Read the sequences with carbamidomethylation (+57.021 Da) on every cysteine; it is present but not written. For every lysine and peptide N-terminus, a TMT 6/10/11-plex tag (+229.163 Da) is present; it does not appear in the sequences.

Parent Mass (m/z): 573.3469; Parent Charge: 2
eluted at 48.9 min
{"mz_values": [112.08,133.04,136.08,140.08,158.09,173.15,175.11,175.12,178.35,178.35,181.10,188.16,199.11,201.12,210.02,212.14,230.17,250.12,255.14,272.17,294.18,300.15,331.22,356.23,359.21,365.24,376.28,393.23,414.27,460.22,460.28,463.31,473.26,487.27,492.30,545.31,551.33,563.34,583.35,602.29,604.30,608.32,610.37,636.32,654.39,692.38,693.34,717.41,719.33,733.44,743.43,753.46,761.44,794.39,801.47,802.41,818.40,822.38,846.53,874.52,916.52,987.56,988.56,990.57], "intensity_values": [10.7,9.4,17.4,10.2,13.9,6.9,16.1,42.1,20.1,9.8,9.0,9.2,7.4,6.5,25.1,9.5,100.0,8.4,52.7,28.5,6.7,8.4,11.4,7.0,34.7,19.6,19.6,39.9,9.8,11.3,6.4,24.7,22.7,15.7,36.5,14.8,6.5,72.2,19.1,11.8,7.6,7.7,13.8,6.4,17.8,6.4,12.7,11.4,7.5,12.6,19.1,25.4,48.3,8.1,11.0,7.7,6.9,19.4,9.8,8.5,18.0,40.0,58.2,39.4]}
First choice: YVAPTIPR 0.99
Mods: only the fixed ones; Calculated monoisotopic mass: 1144.6807 Da; Bond coverage: 6 of 7; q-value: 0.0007; From protein: Protein phosphatase 1 regulatory subunit 12A (PPP1R12A, O14974); Location: 496-503; Precursor neutral mass: 1144.679 Da
Peak labels:
136.08 Imm-Y
158.09 y1-NH3
175.12 y1
230.17 cleaved tag
255.14 y2-NH3
272.17 y2
365.24 a1
393.23 b1
492.30 b2
563.34 b3
583.35 y5
654.39 y6
733.44 a5
743.43 b5-H2O
753.46 y7
761.44 b5
846.53 a6
874.52 b6

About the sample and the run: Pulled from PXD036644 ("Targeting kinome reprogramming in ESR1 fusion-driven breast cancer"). Species listed for the study: Homo sapiens and Mus musculus. Conditions of this sample: material: patient-derived xenograft tumor; clinical group: ER-positive breast cancer; fraction: 04. Proteolysis: trypsin. MS/MS on LTQ Orbitrap, fragmentation by HCD.